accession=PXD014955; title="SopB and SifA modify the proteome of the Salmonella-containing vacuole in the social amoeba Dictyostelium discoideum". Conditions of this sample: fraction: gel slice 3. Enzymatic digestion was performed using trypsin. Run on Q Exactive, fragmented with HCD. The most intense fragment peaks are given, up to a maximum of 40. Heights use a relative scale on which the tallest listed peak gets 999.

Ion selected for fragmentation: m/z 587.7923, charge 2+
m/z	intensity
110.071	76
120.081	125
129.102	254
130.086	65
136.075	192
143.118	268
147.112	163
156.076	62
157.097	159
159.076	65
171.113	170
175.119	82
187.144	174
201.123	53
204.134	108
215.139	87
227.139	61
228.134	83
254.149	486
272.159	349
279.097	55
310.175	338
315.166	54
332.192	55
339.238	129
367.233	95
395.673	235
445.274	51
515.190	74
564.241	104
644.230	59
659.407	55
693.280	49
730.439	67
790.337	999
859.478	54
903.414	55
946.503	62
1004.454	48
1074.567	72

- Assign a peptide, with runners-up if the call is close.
  GLTIPEC(cam)QEK - 0.99

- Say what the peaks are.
  129.102 -> y1-H2O, 130.086 -> y1-NH3, 143.118 -> a2, 147.112 -> y1, 171.113 -> b2, 187.144 -> int LT-CO, 215.139 -> int LT, 254.149 -> b3-H2O, 272.159 -> b3, 367.233 -> b4-H2O, 395.673 -> y6 2+, 515.190 -> int PEC(cam)Q, 564.241 -> y4, 644.230 -> int PEC(cam)QE, 693.280 -> y5, 790.337 -> y6, 903.414 -> y7